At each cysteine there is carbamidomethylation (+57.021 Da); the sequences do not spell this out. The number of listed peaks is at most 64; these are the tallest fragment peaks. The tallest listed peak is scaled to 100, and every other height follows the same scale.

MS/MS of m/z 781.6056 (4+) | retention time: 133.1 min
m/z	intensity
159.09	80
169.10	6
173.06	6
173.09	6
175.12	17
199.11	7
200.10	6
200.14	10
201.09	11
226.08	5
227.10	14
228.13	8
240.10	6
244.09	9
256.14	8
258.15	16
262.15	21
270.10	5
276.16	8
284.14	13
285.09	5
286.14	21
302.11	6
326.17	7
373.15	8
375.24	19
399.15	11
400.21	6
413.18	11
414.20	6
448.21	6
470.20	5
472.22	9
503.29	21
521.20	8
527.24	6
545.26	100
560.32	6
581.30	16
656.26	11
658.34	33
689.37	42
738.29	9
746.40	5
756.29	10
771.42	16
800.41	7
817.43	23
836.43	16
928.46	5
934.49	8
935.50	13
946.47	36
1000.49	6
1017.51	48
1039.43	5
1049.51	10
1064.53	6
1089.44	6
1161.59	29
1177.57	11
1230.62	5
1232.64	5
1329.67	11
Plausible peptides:
#1 DGLWDAFNGYHMGQTAENVAEQWQISR 90%
Calculated monoisotopic mass: 3122.3941 Da
Mass error: -0.3 ppm
Explained intensity: 48%
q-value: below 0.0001
From protein: Acetyl-CoA acetyltransferase (phbA, Q5LXA8)
Protein positions: 145-171
Species: Ruegeria pomeroyi
Residues whose order the peaks leave open: D1-G2, D5-E17, N18-V19
Peak identities: imm W at 159.09; b2 at 173.06; internal TA at 173.09; y1 at 175.12; internal AE at 201.09; internal EN-H2O at 226.08; internal EN at 244.09; a3 at 258.15; y2 at 262.15; b3 at 286.14; internal WD at 302.11; internal WDA at 373.15; y3 at 375.24; y6-H2O++ at 400.21; internal AENV at 414.20; b4 at 472.22; y4 at 503.29; y5 at 689.37; y6-NH3 at 800.41; y6 at 817.43; y7-H2O at 928.46; y7 at 946.47; y8-NH3 at 1000.49; y8 at 1017.51; y10 at 1230.62
Probable second peptide in the scan: QFDFMSPWEGADYILPGDEK [z=3] - y2 at 276.16; y4 at 448.21; y5 at 545.26; y6 at 658.34; y7 at 771.42; y8 at 934.49; b8 at 1039.43; y9 at 1049.51; y11 at 1177.57

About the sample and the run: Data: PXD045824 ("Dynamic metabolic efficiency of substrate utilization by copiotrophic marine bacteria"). Species listed for the study: Alteromonas macleodii and Ruegeria pomeroyi DSS-3. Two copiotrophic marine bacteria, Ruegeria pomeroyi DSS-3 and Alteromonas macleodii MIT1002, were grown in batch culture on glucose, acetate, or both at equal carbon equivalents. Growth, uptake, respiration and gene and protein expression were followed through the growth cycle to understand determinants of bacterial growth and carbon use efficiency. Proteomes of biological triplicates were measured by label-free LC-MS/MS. The sample: strain: DSS-3; material: cells; medium: glucose + acetate. The digest was prepared with trypsin. The instrument was Orbitrap Fusion.